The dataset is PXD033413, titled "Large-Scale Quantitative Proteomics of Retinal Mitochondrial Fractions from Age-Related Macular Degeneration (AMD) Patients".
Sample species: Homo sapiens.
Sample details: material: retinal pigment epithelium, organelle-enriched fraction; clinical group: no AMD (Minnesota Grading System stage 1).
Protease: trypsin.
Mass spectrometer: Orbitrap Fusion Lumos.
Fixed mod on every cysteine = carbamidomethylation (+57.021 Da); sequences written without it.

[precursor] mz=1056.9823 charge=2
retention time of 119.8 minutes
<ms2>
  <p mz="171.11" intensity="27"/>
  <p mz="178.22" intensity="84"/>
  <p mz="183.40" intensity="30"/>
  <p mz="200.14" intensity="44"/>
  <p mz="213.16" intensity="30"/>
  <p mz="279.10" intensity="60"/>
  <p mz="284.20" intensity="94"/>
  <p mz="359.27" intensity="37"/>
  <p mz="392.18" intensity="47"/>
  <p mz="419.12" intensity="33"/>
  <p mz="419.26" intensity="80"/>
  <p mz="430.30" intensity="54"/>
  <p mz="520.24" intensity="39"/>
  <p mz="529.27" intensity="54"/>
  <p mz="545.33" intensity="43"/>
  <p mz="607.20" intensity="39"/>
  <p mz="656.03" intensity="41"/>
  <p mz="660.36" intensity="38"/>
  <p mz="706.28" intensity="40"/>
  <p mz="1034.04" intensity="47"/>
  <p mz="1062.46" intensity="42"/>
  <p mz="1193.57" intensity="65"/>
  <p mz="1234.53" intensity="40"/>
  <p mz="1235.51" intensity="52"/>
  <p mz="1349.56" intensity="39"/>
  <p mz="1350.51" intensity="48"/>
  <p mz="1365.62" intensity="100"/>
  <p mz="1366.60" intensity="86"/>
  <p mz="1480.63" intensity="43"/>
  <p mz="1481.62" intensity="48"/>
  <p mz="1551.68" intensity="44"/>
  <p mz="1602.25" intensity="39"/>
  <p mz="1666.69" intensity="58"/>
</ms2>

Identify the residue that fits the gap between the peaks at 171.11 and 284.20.
The step is 113.09; leucine or isoleucine (L/I) has residue mass 113.08 and matches it.

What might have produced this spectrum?
LGIYDADGDGDFDVDDAKVL (99%)

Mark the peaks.
359.27 [y(3)], 430.30 [y(4)], 545.33 [y(5)], 660.36 [y(6)], 1193.57 [y(11)], 1365.62 [y(13)], 1480.63 [y(14)], 1551.68 [y(15)], 1666.69 [y(16)], 171.11 [b(2)], 284.20 [b(3)], 392.18 [int IYD], 1481.62 [y(14) 13C]

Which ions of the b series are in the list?
b2 and b3.

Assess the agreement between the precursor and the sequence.
The deviation from the calculated m/z of 1056.9840 is -1.6 ppm.

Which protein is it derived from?
Aspartyl/asparaginyl beta-hydroxylase (ASPH, Q12797), residues 87 to 106.